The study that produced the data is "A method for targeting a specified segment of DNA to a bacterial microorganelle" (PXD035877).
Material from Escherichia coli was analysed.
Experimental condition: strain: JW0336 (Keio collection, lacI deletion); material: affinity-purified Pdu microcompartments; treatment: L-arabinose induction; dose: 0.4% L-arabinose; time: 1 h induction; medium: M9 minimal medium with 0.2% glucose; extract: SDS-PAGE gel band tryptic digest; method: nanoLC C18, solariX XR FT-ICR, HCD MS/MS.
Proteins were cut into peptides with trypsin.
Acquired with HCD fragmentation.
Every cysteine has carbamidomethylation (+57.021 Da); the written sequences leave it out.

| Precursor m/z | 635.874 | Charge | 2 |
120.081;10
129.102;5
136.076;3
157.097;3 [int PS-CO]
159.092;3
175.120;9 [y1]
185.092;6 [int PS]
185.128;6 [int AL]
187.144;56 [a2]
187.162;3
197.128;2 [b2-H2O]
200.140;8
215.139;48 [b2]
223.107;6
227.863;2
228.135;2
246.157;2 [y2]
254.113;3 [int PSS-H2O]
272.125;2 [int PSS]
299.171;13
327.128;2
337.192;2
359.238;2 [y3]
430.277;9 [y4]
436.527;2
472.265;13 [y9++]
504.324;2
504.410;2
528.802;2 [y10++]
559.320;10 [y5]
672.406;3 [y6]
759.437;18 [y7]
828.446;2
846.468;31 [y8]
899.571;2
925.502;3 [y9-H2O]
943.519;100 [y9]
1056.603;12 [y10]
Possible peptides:
1) TLLPSSIEALAR 99%
Mods: none
Calculated monoisotopic mass: 1269.7293 Da
Share of listed intensity explained: 83%
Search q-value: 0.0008
Source protein: Pyridoxal phosphate phosphatase YbhA (ybhA, P21829)
Organism: Escherichia coli
Measured neutral mass: 1269.733 Da
Residues the ladder does not order: T1-L2